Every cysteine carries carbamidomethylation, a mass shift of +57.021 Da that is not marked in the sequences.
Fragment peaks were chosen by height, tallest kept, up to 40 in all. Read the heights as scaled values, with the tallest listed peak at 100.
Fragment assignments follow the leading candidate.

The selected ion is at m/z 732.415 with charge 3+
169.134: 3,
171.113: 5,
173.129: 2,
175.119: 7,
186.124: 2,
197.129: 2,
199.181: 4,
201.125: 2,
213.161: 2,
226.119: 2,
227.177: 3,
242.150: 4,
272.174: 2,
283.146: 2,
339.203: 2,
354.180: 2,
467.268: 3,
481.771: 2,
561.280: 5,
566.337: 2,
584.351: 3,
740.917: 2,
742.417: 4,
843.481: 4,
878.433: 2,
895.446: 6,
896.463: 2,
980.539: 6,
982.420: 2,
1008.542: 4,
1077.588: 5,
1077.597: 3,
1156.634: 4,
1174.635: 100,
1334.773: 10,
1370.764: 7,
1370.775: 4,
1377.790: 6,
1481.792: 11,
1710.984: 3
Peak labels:
175.12 → y1
742.42 → y8
843.48 → y9
980.54 → y10
1077.59 → y11
1174.64 → y12
1370.76 → y14
1710.98 → y17
171.11 → b2
242.15 → b3
584.35 → b7
481.77 → y10-H2O++
1156.63 → y12-H2O
1481.79 → y15-NH3
740.92 → y15-H2O++
467.27 → b6-H2O
566.34 → b7-H2O
1334.77 → b14-H2O
169.13 → int. PV-CO
197.13 → int. PV
213.16 → int. VL
226.12 → int. QP
339.20 → int. LQP
Interpretation: IGAGSVVLQPVPPHTTAAGVPAR (prob. 98%)
Modifications: none | Calculated monoisotopic mass: 2194.2222 Da | Bond coverage: 11 of 22 | Order not shown by the fragments: I1-G2, G4-V6, L8-Q9, P10-V11, T16-A22

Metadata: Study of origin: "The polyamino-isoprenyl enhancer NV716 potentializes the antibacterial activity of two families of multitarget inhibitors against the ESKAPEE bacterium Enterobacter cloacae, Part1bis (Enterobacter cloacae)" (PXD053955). Origin (species): Enterobacter cloacae. Cells treated overnight with probe plus NV716 were bead-lysed, clicked to desthiobiotin-PEG3-azide and enriched on streptavidin. Proteins ran briefly into a NuPAGE gel and were trypsin digested. LC-MS/MS ran on a Q Exactive Plus with HCD, label-free quantification. Experimental condition: strain: ATCC 23355; material: cell lysate; extract: streptavidin enrichment of click-labelled proteins. The digestion used trypsin. Instrument used: Q Exactive Plus. Where isotope peaks gave a fragment's charge, it was converted to its singly charged m/z.